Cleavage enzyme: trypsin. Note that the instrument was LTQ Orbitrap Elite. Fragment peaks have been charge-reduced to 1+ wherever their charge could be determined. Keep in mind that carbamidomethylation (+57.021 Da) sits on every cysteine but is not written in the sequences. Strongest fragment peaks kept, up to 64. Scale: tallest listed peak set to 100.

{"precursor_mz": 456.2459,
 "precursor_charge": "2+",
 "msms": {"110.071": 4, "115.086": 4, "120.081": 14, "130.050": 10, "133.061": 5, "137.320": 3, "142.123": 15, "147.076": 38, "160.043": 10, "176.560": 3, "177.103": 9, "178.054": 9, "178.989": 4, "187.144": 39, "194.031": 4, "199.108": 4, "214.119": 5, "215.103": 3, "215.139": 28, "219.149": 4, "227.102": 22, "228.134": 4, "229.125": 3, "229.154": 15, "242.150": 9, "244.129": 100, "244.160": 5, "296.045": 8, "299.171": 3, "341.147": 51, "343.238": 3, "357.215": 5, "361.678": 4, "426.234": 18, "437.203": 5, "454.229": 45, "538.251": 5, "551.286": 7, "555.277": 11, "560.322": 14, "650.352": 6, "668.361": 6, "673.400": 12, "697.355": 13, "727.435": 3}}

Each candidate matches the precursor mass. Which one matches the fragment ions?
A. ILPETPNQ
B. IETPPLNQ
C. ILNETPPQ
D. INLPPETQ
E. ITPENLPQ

Answer: E

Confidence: 0.95
Peak identities: y1-NH3+ = 130.05, y1+ = 147.08, a2+ = 187.14, TP internal = 199.11, b2+ = 215.14, y2-NH3+ = 227.10, NL internal = 228.13, y2+ = 244.13, PEN internal = 341.15, y3+ = 357.22, y4-NH3+ = 454.23, b5-NH3+ = 538.25, PENLP internal = 551.29, b5+ = 555.28, b6-H2O+ = 650.35, b6+ = 668.36, y6+ = 697.36